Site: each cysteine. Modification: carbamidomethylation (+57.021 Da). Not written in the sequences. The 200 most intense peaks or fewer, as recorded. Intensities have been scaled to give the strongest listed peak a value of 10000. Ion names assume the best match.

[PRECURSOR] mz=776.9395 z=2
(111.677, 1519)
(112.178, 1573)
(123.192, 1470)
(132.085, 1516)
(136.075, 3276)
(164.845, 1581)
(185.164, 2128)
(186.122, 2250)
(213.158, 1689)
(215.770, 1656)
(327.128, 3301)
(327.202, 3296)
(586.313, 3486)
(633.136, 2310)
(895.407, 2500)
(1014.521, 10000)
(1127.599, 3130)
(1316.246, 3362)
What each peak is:
y5	586.31
y9	1014.52
y10	1127.60
b2	213.16
b3	327.20
a2	185.16
internal PND	327.13
Top hit: VLNVINSNLPNDIK
Estimated confidence: very likely
Competing matches: none
Mods: none; Mass error: +1.5 ppm; Bond coverage: 5 of 13; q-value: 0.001; Protein: Pseudouridine synthase I TruA alpha/beta domain-containing protein (GSPATT00023995001, A0E7K0)

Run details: This one is from Paramecium tetraurelia. Proteins were cut into peptides with trypsin. Instrument for these spectra: timsTOF Pro 2.